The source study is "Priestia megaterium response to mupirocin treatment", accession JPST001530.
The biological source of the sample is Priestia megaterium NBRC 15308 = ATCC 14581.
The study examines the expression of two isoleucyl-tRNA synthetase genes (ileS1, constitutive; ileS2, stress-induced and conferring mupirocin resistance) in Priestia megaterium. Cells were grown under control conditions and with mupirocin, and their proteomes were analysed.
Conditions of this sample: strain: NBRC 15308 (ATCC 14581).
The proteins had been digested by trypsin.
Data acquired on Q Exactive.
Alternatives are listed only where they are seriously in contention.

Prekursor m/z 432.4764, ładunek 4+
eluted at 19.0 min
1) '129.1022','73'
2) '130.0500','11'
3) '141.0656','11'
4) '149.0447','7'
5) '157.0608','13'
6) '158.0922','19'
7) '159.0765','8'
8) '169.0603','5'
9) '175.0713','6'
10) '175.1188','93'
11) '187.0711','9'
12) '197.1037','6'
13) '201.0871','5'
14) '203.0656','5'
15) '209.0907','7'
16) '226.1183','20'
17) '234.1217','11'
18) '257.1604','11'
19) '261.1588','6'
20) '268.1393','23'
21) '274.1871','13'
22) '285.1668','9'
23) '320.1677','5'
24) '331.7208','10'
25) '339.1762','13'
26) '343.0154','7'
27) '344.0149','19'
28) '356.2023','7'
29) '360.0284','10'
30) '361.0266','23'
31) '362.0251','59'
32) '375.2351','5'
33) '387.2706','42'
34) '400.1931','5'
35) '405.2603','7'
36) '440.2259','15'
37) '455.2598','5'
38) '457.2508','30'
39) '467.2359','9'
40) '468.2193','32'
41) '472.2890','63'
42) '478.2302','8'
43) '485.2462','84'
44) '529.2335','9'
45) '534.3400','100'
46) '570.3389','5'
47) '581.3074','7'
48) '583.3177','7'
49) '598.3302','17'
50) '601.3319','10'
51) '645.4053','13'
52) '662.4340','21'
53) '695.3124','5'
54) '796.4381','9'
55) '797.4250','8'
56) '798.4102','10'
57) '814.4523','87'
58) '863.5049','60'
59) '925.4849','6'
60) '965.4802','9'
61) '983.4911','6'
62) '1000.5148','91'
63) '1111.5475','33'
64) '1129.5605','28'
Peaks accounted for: 175.1188 -> y1+ +R; 375.2351 -> y3+ +SI; 472.2890 -> y4+ +P; 601.3319 -> y5+ +E; 814.4523 -> y7+ +GR; 1000.5148 -> y9+ +GE; 1129.5605 -> y10+ +E; 285.1668 -> b2+ +QR; 356.2023 -> b3+ +A; 485.2462 -> b4+ +E; 598.3302 -> b5+ +L; 158.0922 -> y1-NH3+; 455.2598 -> y4-NH3+; 583.3177 -> y5-H2O+; 796.4381 -> y7-H2O+; 797.4250 -> y7-NH3+; 925.4849 -> y8-H2O+; 983.4911 -> y9-NH3+; 1111.5475 -> y10-H2O+; 268.1393 -> b2-NH3+; 339.1762 -> b3-NH3+; 467.2359 -> b4-H2O+; 468.2193 -> b4-NH3+; 234.1217 -> b4-H2O++; 581.3074 -> b5-NH3+; 457.2508 -> a4+; 570.3389 -> a5+; 159.0765 -> int. EG-CO; 169.0603 -> int. EG-H2O; 187.0711 -> int. EG; 201.0871 -> int. AE; 400.1931 -> int. GEGR; 440.2259 -> int. GREP
Match: QRAELEGEGREPSIR
P(correct): 99%
PTMs: none
Theoretical neutral mass: 1725.8758 Da
Mass error: +0.4 ppm
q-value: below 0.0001
Source protein: Glutamate--tRNA ligase (gltX, A0A0B6ADX5)
Location: 142-156
Protein's organism: Priestia megaterium
Order not shown by the fragments: Q1-R2, G7-E8, G9-R10, S13-I14
Probable second peptide in the scan: SDKFIVR/2 at m/z 432.75, with 203.0656 -> b2+; 274.1871 -> y2+; 387.2706 -> y3+; 478.2302 -> b4+; 534.3400 -> y4+; 662.4340 -> y5+